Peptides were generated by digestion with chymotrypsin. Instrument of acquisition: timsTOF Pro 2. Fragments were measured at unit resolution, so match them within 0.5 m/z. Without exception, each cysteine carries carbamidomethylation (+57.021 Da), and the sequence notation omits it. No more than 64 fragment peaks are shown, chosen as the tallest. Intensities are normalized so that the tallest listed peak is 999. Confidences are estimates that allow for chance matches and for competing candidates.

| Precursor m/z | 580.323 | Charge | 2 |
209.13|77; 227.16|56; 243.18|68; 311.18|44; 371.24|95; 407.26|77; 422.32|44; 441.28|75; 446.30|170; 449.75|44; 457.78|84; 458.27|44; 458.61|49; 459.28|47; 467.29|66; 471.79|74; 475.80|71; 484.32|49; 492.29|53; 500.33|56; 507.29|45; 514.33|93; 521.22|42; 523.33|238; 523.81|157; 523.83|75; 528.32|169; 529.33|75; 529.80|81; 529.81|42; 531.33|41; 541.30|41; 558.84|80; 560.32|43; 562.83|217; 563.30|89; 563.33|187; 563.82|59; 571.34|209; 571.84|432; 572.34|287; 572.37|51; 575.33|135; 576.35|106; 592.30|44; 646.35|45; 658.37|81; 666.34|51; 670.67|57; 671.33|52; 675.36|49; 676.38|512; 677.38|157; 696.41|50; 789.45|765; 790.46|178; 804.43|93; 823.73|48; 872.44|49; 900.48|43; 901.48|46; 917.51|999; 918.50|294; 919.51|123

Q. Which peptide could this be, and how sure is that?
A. NKQLTEGTRL
Reliability: 99%
Runners-up: none

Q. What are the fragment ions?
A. 243.18 b2; 371.24 b3; 446.30 y4; 459.28 y8^2+; 467.29 b4-17; 484.32 b4; 523.33 y9^2+; 571.34 precursor-18^2+; 575.33 y5; 658.37 y6-18; 676.38 y6; 677.38 y6 iso1; 696.41 b6-18; 789.45 y7; 790.46 y7 iso1; 872.44 b8; 900.48 y8-17; 917.51 y8; 918.50 y8 iso1

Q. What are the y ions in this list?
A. y4, y5, y6, y7, y8 and y9.

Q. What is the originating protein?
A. Myc box-dependent-interacting protein 1 (BIN1, O00499), residues 52 to 61.

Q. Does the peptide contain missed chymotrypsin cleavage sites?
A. The missed-cleavage count is 1, with no cut after L4.